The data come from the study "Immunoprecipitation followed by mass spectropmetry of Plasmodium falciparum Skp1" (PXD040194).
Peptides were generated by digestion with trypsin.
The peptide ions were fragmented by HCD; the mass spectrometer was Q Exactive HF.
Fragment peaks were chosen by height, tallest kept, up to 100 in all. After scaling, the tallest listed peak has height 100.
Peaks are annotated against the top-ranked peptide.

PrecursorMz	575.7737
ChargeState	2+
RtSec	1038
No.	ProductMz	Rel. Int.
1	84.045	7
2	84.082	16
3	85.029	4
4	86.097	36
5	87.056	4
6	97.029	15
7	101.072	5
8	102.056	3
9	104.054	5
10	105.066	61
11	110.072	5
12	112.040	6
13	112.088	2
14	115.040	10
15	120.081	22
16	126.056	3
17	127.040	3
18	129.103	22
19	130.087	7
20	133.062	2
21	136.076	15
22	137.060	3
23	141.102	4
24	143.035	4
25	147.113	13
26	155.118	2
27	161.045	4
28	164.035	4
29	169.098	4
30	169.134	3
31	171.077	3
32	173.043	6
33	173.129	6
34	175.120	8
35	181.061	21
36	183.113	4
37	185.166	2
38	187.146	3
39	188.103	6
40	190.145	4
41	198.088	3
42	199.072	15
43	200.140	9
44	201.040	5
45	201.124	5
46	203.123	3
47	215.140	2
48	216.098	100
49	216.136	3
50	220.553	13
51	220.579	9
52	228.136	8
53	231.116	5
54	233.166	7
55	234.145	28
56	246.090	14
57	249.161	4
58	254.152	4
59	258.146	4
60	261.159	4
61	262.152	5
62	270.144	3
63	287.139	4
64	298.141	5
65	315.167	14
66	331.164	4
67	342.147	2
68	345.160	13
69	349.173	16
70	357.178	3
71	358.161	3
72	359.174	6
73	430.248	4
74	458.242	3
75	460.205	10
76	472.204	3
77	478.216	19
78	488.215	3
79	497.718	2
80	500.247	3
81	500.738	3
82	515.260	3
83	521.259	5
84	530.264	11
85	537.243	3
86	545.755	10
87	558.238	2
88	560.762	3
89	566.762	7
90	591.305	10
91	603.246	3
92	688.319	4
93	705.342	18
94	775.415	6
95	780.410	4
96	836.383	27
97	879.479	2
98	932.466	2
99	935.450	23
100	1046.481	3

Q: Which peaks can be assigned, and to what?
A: [(147.113, "y1"), (234.145, "y2"), (349.173, "y3"), (478.216, "y4"), (591.305, "y5"), (705.342, "y6"), (836.383, "y7"), (935.450, "y8"), (216.098, "b2"), (315.167, "b3"), (129.103, "y1-18"), (130.087, "y1-17"), (216.136, "y2-18"), (331.164, "y3-18"), (460.205, "y4-18"), (688.319, "y6-17"), (1046.481, "y9-17"), (198.088, "b2-18"), (199.072, "b2-17"), (298.141, "b3-17"), (188.103, "a2"), (200.140, "internal QV-28"), (203.123, "internal VM-28"), (228.136, "internal QV"), (231.116, "internal VM"), (246.090, "internal MN"), (345.160, "internal VMN"), (357.178, "internal NIE"), (358.161, "internal IED"), (359.174, "internal QVM"), (458.242, "internal VMNI"), (472.204, "internal NIED"), (488.215, "internal MNIE"), (84.045, "E-18 immonium"), (84.082, "K-17 immonium"), (86.097, "L/I immonium"), (87.056, "N immonium"), (101.072, "Q immonium"), (102.056, "E immonium"), (104.054, "M immonium")]

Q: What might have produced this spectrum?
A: SQVMNIEDSK (confidence 0.99)

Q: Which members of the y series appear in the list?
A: y1, y2, y3, y4, y5, y6, y7 and y8.

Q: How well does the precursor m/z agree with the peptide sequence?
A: Referenced to the computed m/z of 575.7741, the error is -0.6 ppm.